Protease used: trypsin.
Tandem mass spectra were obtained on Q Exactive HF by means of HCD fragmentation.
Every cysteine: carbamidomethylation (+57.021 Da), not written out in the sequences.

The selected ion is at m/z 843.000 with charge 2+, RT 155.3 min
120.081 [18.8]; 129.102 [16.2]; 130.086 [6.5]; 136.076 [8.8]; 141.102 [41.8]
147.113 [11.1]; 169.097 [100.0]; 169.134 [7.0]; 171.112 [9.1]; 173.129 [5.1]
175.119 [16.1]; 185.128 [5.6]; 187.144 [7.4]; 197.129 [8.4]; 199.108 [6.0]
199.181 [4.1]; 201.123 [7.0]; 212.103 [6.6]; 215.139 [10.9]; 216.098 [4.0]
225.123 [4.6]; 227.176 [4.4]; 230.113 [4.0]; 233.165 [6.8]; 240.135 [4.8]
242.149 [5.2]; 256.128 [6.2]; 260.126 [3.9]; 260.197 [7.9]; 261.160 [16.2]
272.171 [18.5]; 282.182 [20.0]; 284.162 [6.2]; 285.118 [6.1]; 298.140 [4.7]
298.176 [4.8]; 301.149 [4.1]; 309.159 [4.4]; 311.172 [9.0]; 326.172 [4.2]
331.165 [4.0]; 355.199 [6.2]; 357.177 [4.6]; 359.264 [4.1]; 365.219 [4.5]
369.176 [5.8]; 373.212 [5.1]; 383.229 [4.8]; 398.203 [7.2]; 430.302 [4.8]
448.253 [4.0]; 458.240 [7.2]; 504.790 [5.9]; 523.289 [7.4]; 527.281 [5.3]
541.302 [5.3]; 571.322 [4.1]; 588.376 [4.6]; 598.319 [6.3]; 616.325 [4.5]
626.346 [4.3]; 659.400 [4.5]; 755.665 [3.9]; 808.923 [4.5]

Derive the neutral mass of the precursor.
It is 1683.985 Da, since (m/z − 1.00728) × 2 gives that value.

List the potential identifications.
1) PAITSAVATTIASAAVIK (secure)

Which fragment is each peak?
y(1)-18 = 129.102 | y(1)-17 = 130.086 | a(2) = 141.102 | y(1) = 147.113 | b(2) = 169.097 | int ASA-18 = 212.103 | int ASA = 230.113 | int AVA = 242.149 | int TSA = 260.126 | y(2) = 260.197 | b(3) = 282.182 | int ASAA = 301.149 | y(3) = 359.264 | b(4)-18 = 365.219 | b(4) = 383.229 | y(4) = 430.302 | b(6)-18 = 523.289 | b(6) = 541.302 | y(6) = 588.376

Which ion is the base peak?
m/z 169.097 is assigned as b(2), that is, the first 2 residues (PA), charge 1+.

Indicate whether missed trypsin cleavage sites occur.
No site was missed.